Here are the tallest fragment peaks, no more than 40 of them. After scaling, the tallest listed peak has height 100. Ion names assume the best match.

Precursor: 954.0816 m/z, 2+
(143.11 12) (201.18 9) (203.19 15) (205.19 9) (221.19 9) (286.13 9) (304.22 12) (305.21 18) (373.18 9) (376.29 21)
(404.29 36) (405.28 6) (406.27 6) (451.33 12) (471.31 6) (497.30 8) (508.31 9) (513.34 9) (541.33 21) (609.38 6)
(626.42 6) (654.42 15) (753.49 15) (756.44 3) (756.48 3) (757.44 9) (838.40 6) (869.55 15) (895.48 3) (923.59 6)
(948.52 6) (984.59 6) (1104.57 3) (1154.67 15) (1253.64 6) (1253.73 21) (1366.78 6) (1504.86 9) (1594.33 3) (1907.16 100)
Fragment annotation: 451.33 -> y1 +K(+304.21); 609.38 -> y3 +TG; 869.55 -> y5 +IF; 1154.67 -> y8 +GID; 1253.73 -> y9 +V; 404.29 -> b1 +(+304.21)-V; 541.33 -> b2 +H; 654.42 -> b3 +L; 753.49 -> b4 +V; 923.59 -> b6 +GI; 376.29 -> a1; 513.34 -> a2; 626.42 -> a3; 1907.16 -> parent
Sequence: (+304.21)-VHLVGIDIFTGK(+304.21)
Confidence in the match: 0.99
PTMs: an iTRAQ 8-plex tag on the N-terminus and an iTRAQ 8-plex tag on K12
Elemental formula: C75[13C]14H147N21[15N]2O22
Calculated monoisotopic mass: 1906.1501 Da
Precursor mass error: -0.8 ppm
Bond coverage: 8 of 11
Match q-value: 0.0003
Residues whose order the peaks leave open: G5-I6, I8-F9, T10-G11

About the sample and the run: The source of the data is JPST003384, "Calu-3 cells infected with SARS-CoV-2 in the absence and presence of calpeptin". Sample species: Homo sapiens. The proteins were cleaved with trypsin. Recorded on TripleTOF 5600.